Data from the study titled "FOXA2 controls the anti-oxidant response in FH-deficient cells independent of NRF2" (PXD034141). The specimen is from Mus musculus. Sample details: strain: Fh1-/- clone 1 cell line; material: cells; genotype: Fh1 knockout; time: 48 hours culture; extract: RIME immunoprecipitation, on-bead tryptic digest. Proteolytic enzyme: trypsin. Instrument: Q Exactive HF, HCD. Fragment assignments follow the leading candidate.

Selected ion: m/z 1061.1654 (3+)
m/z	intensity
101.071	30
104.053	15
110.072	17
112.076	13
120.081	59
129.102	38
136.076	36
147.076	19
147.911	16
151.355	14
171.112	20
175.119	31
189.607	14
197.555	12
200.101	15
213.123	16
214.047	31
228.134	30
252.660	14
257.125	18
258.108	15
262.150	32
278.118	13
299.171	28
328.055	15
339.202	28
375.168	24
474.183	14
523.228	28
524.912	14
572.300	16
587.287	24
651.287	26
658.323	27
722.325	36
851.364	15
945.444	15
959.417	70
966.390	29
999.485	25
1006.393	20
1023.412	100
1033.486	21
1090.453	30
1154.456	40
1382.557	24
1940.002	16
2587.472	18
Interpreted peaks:
ion	m/z
y1	175.12
y2	262.15
y4	523.23
y5	651.29
y6	722.33
y7	851.36
y8	966.39
y9	1023.41
y10	1154.46
y12	1382.56
b2	171.11
b7	572.30
b12	1033.49
y5-CH4SO	587.29
y6-CH4SO	658.32
y9-CH4SO	959.42
y9-NH3	1006.39
y10-CH4SO	1090.45
b4-H2O	339.20
int. AQ	200.10
int. QV	228.13
int. QQ	257.13
int. EQ	258.11
int. QVA	299.17
Q immonium	101.07
M immonium	104.05
F immonium	120.08
Top candidate: GLSVSGAGGAFEQQVAGAVLDLMGDEAQNM(+15.99)SR
ID confidence: 90%
Runners-up: -
Modified residues: oxidation on M30
Molecular formula: C131H213N39O49S2
Calculated monoisotopic mass: 3180.4816 Da
Precursor error: -2.3 ppm
Intensity explained: 68%
Bond coverage: 13 of 31
From protein: ATP-dependent RNA helicase DDX54 (Ddx54, Q8K4L0)
Residues: 686-717
Measured neutral mass: 3180.474 Da
Residues the ladder does not order: G1-L2, S3-A7, G8-E12, Q13-L20, D21-L22, N29-M30